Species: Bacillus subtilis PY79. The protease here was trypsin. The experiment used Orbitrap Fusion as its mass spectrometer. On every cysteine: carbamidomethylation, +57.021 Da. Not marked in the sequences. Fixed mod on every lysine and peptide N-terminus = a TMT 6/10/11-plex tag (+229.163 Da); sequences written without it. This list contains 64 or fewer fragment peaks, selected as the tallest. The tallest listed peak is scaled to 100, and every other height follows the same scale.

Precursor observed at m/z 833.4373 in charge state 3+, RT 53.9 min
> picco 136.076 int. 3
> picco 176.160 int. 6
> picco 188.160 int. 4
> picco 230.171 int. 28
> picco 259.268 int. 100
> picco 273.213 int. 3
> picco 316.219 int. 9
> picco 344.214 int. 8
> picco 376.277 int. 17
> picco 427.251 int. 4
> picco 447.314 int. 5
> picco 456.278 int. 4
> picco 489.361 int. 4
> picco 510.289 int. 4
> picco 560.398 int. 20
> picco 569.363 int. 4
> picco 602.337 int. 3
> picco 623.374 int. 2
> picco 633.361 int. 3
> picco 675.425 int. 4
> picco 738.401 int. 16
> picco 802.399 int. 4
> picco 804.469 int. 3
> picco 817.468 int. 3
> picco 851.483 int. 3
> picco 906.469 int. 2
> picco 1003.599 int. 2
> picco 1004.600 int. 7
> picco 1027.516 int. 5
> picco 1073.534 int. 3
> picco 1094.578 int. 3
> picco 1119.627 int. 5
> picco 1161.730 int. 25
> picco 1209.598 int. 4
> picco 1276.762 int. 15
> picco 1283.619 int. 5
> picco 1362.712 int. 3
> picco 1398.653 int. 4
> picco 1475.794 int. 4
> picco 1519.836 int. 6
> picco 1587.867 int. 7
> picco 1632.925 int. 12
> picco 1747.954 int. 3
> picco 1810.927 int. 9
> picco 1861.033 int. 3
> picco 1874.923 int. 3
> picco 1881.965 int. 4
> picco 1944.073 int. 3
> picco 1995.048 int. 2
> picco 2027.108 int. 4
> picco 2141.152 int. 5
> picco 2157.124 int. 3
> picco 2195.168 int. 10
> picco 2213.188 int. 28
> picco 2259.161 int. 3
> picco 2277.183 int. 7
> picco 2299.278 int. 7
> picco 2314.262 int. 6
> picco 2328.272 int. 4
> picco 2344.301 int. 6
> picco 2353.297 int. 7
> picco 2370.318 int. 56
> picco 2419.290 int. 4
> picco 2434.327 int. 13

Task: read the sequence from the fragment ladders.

The precursor appears at m/z 833.4373 with charge 3+; its neutral mass is 2497.290 Da.

y ladder, read from the C-terminal end, beginning with water plus a proton (19.018):
y1 376.277: +357.259 = K(+229.16)
y2 489.361: +113.084 = L/I
y3 560.398: +71.037 = A
y4 675.425: +115.027 = D
y5 804.469: +129.044 = E
y6 1161.730: +357.261 = K(+229.16)
y7 1276.762: +115.032 = D
y(n) 1519.836: +243.074 = perhaps D + Q, or E + N (order unknown)
y(n) 1632.925: +113.089 = L/I
y(n) 1747.954: +115.029 = D
y(n) 1861.033: +113.079 = L/I
From the final y ion to the whole peptide (MH+): 637.26 = an unassigned stretch

Together the steps give (637.26 Da)LDL(243.074 Da)DKEDALK, with each open stretch written as its mass. I and L are not distinguished.

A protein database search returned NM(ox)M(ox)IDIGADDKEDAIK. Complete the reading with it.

- (tmt)-NM(ox)M(ox): calculated 637.277, observed 637.26
- GAD: calculated 243.086, observed 243.074
Peptide mass: 2497.301 Da (calculated).

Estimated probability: 0.99
Peaks accounted for: cleaved tag = 230.171 | a1 = 316.219 | b1 = 344.214 | y1 = 376.277 | b2-CH4SO = 427.251 | y2 = 489.361 | y3 = 560.398 | int DKE = 602.337 | y4 = 675.425 | b5-CH4SO = 802.399 | y5 = 804.469 | y6 = 1161.730 | y7 = 1276.762 | y10 = 1519.836 | y11 = 1632.925 | y12 = 1747.954 | y13 = 1861.033 | b13-CH4SO = 1874.923 | y14-CH4SO = 1944.073